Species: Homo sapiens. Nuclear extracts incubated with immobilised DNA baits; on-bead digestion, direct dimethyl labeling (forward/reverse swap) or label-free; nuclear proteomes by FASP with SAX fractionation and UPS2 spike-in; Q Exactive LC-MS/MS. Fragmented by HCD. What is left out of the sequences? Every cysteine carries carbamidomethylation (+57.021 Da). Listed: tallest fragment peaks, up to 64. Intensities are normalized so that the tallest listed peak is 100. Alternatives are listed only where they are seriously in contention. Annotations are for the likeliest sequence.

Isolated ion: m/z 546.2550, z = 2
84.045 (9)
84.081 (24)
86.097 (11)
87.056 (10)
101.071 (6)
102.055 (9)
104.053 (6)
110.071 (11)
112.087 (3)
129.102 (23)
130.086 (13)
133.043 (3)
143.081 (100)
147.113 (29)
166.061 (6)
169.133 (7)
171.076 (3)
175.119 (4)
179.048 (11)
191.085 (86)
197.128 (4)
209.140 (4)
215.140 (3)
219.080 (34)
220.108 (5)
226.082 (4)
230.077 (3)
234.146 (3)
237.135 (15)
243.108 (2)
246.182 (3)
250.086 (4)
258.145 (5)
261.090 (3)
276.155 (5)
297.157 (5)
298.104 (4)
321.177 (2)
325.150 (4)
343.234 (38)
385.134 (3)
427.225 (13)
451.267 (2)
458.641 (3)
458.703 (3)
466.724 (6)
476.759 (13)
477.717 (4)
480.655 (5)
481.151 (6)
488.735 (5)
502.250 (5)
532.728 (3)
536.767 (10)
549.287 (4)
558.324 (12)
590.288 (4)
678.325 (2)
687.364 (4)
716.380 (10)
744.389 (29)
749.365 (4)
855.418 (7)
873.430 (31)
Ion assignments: E-18 immonium 84.045, K-17 immonium 84.081, Q immonium 101.071, E immonium 102.055, M immonium 104.053, y1-18 129.102, y1-17 130.086, y1 147.113, int(PV-28) 169.133, a2 191.085, int(PV) 197.128, b2 219.080, y2 246.182, int(ME) 261.090, y3 343.234, y5 558.324, y6 687.364, y7 744.389, y8-18 855.418, y8 873.430
Peptide: SMEGESQPVK (99%)
Modified residues: none
Chemical formula: C44H74N12O18S
Protein: Clathrin heavy chain 1 (CLTC, Q00610)
Species: Homo sapiens
Measured neutral mass: 1090.495 Da
Order not shown by the fragments: S1-M2, S6-Q7